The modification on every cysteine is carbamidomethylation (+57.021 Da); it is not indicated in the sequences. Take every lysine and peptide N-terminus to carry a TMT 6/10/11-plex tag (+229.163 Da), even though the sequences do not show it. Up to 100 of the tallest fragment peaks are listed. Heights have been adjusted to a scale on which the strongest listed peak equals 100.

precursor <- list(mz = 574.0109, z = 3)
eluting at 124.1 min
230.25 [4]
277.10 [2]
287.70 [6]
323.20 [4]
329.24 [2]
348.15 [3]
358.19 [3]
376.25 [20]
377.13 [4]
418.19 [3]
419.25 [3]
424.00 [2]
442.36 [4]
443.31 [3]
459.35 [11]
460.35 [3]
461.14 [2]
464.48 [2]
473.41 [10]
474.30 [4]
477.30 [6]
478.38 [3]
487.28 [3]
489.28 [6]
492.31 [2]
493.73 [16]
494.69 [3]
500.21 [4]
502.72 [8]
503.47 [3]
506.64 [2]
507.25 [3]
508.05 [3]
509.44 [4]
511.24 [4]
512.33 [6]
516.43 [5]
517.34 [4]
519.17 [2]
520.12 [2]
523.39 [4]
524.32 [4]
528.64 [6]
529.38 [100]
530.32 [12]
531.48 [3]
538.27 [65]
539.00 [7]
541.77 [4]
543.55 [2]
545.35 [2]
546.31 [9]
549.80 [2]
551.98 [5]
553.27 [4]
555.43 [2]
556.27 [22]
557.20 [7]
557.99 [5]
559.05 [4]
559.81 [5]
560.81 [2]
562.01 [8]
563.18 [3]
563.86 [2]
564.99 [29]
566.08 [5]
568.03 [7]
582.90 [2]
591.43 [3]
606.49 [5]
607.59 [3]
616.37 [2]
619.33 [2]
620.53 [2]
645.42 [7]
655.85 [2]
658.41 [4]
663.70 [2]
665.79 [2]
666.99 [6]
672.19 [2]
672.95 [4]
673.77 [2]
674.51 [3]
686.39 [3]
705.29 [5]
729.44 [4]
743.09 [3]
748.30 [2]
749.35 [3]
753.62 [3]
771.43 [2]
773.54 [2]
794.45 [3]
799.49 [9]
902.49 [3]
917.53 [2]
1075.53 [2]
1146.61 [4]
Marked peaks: 529.38 -> b8-H2O 2+; 538.27 -> b8 2+; 564.99 -> b9-H2O 2+; 556.27 -> y3-H2O; 376.25 -> y1; 493.73 -> b7-H2O 2+; 645.42 -> y4; 557.20 -> y3-H2O isotope; 477.30 -> y2; 1146.61 -> b9; 377.13 -> y1 isotope; 487.28 -> b2; 478.38 -> y2 isotope; 917.53 -> b6; 1075.53 -> b8
Putative peptide: WAFVLASAAPTK
Confidence: 90%
Other candidates: nothing close
Modifications: only the fixed ones
Theoretical neutral mass: 1719.0125 Da
Error: -1.0 ppm
Matched intensity: 47%
Bond coverage: 6 of 11
Protein: Tectonin beta-propeller repeat-containing protein 2 (TECPR2, O15040)
Location: 1123-1134
Observed mass: 1719.011 Da

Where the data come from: The sample analysed here came from Homo sapiens. Experimental condition: fraction: 18. Proteins were subjected to digestion with trypsin. These are CID spectra acquired on Orbitrap Fusion Lumos. Fragment masses are of low resolution, good to about 0.5 m/z.